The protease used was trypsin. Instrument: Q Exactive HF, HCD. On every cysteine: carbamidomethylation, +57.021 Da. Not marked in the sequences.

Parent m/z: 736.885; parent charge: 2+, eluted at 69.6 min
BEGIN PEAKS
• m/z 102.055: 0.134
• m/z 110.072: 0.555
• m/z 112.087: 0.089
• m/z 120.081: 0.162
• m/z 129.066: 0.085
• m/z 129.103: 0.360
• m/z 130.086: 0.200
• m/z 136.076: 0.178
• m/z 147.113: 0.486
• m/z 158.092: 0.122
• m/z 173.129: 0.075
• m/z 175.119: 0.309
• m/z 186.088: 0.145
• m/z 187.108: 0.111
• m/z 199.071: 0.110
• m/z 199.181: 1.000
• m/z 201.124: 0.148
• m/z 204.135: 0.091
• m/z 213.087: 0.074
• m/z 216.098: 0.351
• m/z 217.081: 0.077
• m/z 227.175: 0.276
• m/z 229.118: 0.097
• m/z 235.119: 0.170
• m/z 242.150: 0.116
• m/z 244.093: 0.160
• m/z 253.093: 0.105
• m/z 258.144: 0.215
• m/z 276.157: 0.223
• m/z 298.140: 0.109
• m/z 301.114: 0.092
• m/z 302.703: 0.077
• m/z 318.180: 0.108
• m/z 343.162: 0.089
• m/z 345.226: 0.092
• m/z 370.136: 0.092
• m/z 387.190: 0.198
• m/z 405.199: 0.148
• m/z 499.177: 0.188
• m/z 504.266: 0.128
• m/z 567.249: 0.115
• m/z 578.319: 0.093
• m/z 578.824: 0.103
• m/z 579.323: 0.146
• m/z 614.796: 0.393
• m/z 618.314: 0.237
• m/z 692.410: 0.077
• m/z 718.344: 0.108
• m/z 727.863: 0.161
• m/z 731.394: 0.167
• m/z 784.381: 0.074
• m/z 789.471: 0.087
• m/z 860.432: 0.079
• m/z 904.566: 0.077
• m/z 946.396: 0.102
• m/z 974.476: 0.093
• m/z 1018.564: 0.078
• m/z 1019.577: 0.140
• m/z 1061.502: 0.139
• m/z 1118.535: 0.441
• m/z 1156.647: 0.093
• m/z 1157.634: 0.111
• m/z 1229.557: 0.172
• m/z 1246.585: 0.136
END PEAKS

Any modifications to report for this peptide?
None.

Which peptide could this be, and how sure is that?
1. LIQGSNELNVEEK	0.99

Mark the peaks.
147.113 (y1), 276.157 (y2), 405.199 (y3), 504.266 (y4), 618.314 (y5), 731.394 (y6), 860.432 (y7), 974.476 (y8), 1061.502 (y9), 1118.535 (y10), 1246.585 (y11), 227.175 (b2), 129.103 (y1-H2O), 130.086 (y1-NH3), 258.144 (y2-H2O), 387.190 (y3-H2O), 1229.557 (y11-NH3), 614.796 (y11-H2O²⁺), 199.181 (a2), 158.092 (internal QG-CO), 186.088 (internal QG), 201.124 (internal VE-CO), 216.098 (internal NE-CO), 229.118 (internal VE), 242.150 (internal IQ), 244.093 (internal NE), 343.162 (internal NVE), 102.055 (E immonium)

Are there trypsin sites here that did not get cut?
No missed sites.

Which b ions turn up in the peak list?
b2.